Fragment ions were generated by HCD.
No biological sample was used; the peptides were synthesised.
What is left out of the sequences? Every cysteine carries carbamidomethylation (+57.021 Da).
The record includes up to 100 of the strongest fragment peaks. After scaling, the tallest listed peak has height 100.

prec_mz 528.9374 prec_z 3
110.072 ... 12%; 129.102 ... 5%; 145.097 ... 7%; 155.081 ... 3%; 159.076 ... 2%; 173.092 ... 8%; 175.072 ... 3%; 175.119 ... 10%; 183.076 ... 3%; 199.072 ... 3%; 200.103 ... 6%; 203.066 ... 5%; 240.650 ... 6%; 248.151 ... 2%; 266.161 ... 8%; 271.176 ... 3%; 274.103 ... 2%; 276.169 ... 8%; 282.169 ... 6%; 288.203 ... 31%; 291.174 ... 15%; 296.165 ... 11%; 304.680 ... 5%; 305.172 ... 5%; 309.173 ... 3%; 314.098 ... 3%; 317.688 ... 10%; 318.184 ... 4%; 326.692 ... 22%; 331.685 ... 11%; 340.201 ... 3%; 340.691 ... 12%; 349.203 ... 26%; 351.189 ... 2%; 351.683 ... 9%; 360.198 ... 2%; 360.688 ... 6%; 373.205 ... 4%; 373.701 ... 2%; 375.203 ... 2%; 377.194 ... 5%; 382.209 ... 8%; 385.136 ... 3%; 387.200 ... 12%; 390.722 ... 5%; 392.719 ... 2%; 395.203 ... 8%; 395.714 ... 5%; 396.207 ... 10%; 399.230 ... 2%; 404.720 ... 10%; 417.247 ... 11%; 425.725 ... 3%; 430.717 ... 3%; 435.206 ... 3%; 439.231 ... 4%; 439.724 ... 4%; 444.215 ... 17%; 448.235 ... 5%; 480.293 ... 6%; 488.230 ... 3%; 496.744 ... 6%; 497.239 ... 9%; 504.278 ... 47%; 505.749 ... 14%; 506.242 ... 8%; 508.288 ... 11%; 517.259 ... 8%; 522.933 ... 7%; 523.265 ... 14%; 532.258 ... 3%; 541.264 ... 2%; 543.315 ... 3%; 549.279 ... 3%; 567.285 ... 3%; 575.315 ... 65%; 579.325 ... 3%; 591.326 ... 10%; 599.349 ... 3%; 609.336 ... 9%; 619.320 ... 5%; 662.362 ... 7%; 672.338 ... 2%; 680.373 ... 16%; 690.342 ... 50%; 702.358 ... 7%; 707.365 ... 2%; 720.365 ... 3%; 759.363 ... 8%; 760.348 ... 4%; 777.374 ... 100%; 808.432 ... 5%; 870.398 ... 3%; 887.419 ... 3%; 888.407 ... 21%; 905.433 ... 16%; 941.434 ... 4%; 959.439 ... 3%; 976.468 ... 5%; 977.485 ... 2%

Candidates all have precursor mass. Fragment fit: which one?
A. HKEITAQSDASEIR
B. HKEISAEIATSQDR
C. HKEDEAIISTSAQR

Answer A: HKEITAQSDASEIR. b and y ions matched to peaks: 21 for A, 5 for B and 3 for C.

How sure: 99%
Peak identities: {"immonium H": 110.07, "TA-CO internal": 145.10, "TA-H2O internal": 155.08, "AS internal": 159.08, "TA internal": 173.09, "SD-CO internal": 175.07, "y1": 175.12, "AQ internal": 200.10, "SD internal": 203.07, "b2-H2O": 248.15, "b2": 266.16, "y2-NH3": 271.18, "SDA internal": 274.10, "y2": 288.20, "b5-H2O++": 296.17, "b5++": 305.17, "b6-H2O++": 331.69, "b6++": 340.69, "b3-H2O": 377.19, "b3": 395.20, "b7-H2O++": 395.71, "b7-NH3++": 396.21, "b7++": 404.72, "y3": 417.25, "b8-H2O++": 439.23, "b8-NH3++": 439.72, "y8-H2O++": 444.22, "b8++": 448.24, "a4": 480.29, "b9-H2O++": 496.74, "b9-NH3++": 497.24, "y4": 504.28, "b9++": 505.75, "b4": 508.29, "precursor-H2O+++": 522.93, "precursor-NH3+++": 523.27, "b10-H2O++": 532.26, "b10++": 541.26, "y5": 575.32, "b5-H2O": 591.33, "b5": 609.34, "b6-H2O": 662.36, "y6-H2O": 672.34, "b6": 680.37, "y6": 690.34, "y7-H2O": 759.36, "y7-NH3": 760.35, "y7": 777.37, "b7": 808.43, "y8-H2O": 887.42, "y8-NH3": 888.41, "y8": 905.43, "y9-NH3": 959.44, "y9": 976.47}